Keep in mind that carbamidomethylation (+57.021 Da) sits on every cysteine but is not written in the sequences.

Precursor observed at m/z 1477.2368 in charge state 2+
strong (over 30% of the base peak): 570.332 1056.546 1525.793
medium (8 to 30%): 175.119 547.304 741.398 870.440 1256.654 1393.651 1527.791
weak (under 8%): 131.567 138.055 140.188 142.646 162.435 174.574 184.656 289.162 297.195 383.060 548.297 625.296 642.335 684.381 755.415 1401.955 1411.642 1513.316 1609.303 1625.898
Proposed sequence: LDLWNLNNDTEVPTASISVEGNPALNR with an M+1 precursor
Estimated probability: 0.80
Other possibilities: LDLWNLNN[Deamidated]DTEVPTASISVEGNPALNR 0.05
From protein: Cytoplasmic dynein 1 intermediate chain 2 (DYNC1I2, Q13409)
Protein positions: 549-575
Taxon: Homo sapiens
Fragment assignments under the best match:
y15: 1525.793
y5: 570.332
y10: 1056.546
y8: 870.440
y7: 741.398
y12: 1256.654
y1: 175.119
b5: 642.335
b6: 755.415
b5-NH3: 625.296
y2: 289.162
y6: 684.381

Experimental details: Organism(s): Homo sapiens. Proteins were subjected to digestion with trypsin. Fragmentation technique: HCD.